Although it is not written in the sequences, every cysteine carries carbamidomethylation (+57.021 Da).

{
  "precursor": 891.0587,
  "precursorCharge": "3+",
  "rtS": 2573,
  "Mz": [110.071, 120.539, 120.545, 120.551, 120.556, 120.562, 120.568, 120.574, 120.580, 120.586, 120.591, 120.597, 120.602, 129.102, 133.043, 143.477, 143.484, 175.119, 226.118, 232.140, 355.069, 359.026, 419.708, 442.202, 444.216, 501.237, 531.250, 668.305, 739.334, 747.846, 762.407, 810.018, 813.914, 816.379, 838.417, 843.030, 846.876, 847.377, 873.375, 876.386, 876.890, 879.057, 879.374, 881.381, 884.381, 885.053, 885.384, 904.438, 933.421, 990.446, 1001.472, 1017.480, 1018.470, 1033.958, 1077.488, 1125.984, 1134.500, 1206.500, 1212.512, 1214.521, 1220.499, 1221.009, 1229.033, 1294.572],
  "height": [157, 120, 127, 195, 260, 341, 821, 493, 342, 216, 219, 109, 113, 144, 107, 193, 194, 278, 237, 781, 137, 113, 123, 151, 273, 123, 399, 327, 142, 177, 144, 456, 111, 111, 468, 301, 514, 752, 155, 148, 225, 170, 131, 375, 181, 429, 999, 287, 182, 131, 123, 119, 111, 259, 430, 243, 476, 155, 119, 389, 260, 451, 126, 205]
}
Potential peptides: not identified
Observed mass: 2670.154 Da

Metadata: Biological source: Caenorhabditis elegans. Recombinant proteins cross-linked with 0.5 mM BS3, cross-linked bands excised from SDS-PAGE, in-gel trypsin digest; Vanquish Neo with 50 cm µPAC Neo column, 60 min gradient; Orbitrap Ascend DDA, stepped HCD. Sample details: treatment: BS3 cross-linking; dose: 0.5 mM BS3; extract: in-gel trypsin digest of cross-linked bands. Digestion of the proteins employed trypsin. Mass spectrometer used: Orbitrap Ascend.